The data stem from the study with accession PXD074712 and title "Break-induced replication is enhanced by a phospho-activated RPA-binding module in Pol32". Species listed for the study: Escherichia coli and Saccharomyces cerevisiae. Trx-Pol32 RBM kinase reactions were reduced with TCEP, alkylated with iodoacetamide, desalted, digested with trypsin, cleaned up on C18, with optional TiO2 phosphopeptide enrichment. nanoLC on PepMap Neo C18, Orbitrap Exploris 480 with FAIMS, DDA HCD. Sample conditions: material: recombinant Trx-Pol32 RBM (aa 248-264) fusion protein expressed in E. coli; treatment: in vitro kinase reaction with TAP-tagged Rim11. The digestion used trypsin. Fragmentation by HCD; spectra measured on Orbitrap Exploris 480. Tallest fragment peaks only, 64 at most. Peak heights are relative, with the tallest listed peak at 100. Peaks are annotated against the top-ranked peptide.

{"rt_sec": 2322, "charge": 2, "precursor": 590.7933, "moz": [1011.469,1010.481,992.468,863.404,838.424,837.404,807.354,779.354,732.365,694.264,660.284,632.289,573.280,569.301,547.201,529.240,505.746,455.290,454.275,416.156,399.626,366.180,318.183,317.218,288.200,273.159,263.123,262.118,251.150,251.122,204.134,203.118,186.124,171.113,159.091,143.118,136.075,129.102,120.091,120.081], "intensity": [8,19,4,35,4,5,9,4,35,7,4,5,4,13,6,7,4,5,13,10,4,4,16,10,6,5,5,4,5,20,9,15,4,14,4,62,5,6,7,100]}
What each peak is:
- y2 +GK, 204.134
- y3 +L, 317.218
- y4 +H, 454.275
- y5 +D, 569.301
- y6 +Y, 732.365
- y7 +M, 863.404
- y8 +F, 1010.481
- y8^2, 505.746
- b2 +GL, 171.113
- b3 +F, 318.183
- y1-H2O, 129.102
- y2-H2O, 186.124
- y8-H2O, 992.468
- a2, 143.118
- int(HL), 251.150
- int(YDH), 416.156
- int(YDHL), 529.240
- immonium F, 120.081
- immonium Y, 136.075
Interpretation: GLFMYDHLGK
Chance of being right: 0.99
Chemical formula: C55H81N13O14S
Bond coverage: 7 of 9
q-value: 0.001
Protein: Aerobic glycerol-3-phosphate dehydrogenase (glpD, P13035)
Position in protein: 104-113
Species: Escherichia coli
Precursor neutral mass: 1179.572 Da
Cleavage: one end was not made by the enzyme